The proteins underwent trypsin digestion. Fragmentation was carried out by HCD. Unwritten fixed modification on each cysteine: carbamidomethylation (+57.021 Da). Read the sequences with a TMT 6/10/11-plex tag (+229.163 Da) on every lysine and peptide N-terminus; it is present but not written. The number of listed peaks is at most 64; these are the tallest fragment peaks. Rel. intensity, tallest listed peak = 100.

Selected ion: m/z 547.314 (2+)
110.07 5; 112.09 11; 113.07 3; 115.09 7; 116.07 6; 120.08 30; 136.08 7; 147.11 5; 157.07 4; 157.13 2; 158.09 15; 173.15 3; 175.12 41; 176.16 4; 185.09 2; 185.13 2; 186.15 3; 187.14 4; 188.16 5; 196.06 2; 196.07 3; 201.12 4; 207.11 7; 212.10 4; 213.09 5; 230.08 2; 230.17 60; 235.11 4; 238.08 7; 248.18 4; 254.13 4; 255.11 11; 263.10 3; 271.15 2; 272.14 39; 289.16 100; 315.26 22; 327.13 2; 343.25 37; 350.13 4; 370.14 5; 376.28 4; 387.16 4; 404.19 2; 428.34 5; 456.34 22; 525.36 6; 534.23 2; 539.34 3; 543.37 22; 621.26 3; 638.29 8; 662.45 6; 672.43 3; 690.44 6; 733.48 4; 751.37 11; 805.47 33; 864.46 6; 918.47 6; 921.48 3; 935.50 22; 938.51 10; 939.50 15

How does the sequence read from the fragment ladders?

Precursor (2+) at m/z 547.314: neutral mass 1092.613 Da.

Beginning at water plus a proton (19.018), read the y ions from the C-terminus:
y1 175.12: +156.10 = R
y2 289.16: +114.04 = N
y3 404.19: +115.03 = D
y5 638.29: +234.10 = a gap that could be A + Y, or F + S, or H + P
y6 751.37: +113.08 = L/I
From the final y ion to the whole peptide (MH+): 342.25 = L/I with the terminal +229.16

From the N-terminus, the b series, with one proton (1.007) as its origin:
b1 343.25: +342.24 = L/I with the terminal +229.16
b2 456.34: +113.09 = L/I
b3 543.37: +87.03 = S
b4 690.44: +147.07 = F
b5 805.47: +115.03 = D
Beyond the last b ion, up to the whole peptide (MH+, less water): 270.14 = a gap that could be N + R

The matching peptide is LISFDNR; 1092.613 Da is its calculated mass. The steps do not tell L from I, so the letters chosen there are not shown by the ladders.

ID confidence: confident, 99%
What each peak is: R-NH3 immonium (112.09), F immonium (120.08), y1-NH3 (158.09), y1 (175.12), internal IS (201.12), internal SF-CO (207.11), internal DN (230.08), cleaved tag (230.17), internal SF (235.11), internal FD (263.10), y2-H2O (271.15), y2-NH3 (272.14), y2 (289.16), a1 (315.26), b1 (343.25), internal SFD (350.13), y3-NH3 (387.16), y3 (404.19), a2 (428.34), b2 (456.34), b3-H2O (525.36), y4-NH3 (534.23), b3 (543.37), y5-NH3 (621.26), y5 (638.29), a4 (662.45), b4-H2O (672.43), b4 (690.44), y6 (751.37), b5 (805.47)